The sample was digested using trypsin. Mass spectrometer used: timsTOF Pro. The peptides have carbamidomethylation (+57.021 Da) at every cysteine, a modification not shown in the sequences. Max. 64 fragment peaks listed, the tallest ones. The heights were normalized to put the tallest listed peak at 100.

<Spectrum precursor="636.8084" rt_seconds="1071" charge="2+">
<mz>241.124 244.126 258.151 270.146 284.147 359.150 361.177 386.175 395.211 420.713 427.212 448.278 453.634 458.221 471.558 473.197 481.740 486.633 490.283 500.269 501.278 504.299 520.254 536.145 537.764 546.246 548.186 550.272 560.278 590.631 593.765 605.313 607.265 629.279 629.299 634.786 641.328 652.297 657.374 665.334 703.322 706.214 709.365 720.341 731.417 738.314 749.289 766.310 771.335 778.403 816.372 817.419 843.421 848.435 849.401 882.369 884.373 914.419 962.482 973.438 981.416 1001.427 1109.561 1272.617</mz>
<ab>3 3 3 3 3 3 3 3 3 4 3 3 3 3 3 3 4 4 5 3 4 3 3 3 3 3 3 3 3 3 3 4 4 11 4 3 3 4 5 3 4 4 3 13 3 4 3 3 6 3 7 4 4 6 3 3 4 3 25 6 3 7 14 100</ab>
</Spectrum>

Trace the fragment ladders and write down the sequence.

The precursor ion (m/z 636.8084, charge 2+) has a neutral mass of 1271.602 Da.

Beginning at water plus a proton (19.018), read the y ions from the C-terminus:
y? 490.283: +471.265 = a gap (residues unknown)
y? 605.313: +115.030 = D
y? 720.341: +115.028 = D
y? 848.435: +128.094 = K
y? 962.482: +114.047 = N
y? 1109.561: +147.079 = F
The gap from the last y ion to the whole peptide (MH+) is 163.05, which corresponds to Y

That gives YFNKDD(471.265 Da); these steps do not settle the rest.

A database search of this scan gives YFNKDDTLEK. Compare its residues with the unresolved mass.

471.265 = TLEK (calculated 471.269)
The peptide's calculated mass is 1271.603 Da.

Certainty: high
Peak annotations:
1272.617	prec
962.482	y8
1109.561	y9
720.341	y6
848.435	y7
490.283	y4
605.313	y5
884.373	b7
481.740	y8++
703.322	y6-NH3
473.197	int(NKDD)
766.310	b6-NH3